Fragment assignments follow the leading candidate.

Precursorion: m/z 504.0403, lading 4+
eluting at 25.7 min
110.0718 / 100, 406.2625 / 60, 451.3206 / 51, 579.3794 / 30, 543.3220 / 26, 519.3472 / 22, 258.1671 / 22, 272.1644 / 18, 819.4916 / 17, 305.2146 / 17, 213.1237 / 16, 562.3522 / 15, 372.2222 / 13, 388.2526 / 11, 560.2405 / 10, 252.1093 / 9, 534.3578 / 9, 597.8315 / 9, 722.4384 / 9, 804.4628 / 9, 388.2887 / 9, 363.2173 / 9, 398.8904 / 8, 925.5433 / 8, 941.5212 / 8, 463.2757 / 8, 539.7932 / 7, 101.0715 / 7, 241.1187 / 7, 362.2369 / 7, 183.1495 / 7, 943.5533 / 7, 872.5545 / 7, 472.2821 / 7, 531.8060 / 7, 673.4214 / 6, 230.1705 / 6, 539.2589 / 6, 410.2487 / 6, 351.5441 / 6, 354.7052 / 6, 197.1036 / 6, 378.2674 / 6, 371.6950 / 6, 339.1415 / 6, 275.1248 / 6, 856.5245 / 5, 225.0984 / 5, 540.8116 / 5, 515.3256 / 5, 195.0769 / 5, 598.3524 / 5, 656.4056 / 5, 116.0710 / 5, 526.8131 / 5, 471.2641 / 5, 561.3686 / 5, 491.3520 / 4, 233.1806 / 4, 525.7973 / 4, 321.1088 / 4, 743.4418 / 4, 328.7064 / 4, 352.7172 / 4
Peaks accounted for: y1 +K(+304.21) (451.32), y2 +Q (579.38), y3 +E(+14.02) (722.44), y4 +P (819.49), y4^2 (410.25), b1 +(+304.21)-T (406.26), b2 +H (543.32), b2^2 (272.16), b3 +L (656.41), b3^2 (328.71), b4 +S (743.44), b4^2 (372.22), b5 +L (856.52), b6 +S (943.55), b6^2 (472.28), b7^2 +H (540.81), b8^2 +N (597.83), b8^3 (398.89), y2-H2O (561.37), y2-NH3 (562.35), y3-H2O^2 (352.72), b4-H2O^2 (363.22), b6-H2O (925.54), b6-H2O^2 (463.28), b7-H2O^2 (531.81), a1 (378.27), a2 (515.33), int SH-CO (197.10), int PE(+14.02)-CO (213.12), int SH (225.10), int PE(+14.02) (241.12), int HN (252.11), int SHN (339.14), imm(Q) (101.07), imm(H) (110.07), whole tag (305.21)
Possible sequences: {"(+304.21)-THLSLSHNPE(+14.02)QK(+304.21)": "good, 90%"}
Modified residues: a TMTpro tag on the N-terminus, methylation on E10 and a TMTpro tag on K12
Calculated mass: 2012.1300 Da
Precursor mass error: +1.0 ppm
Matched intensity: 71%
Neutral mass: 2012.132 Da
Order not shown by the fragments: none

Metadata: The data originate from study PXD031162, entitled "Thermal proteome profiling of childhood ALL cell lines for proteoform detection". Sample from Homo sapiens. The sample: material: cells; health: childhood B cell precursor acute lymphoblastic leukemia; extract: soluble protein after heat treatment; fraction: 57. Cleavage enzyme: trypsin. Note that the data were acquired on Q Exactive HF with HCD fragmentation.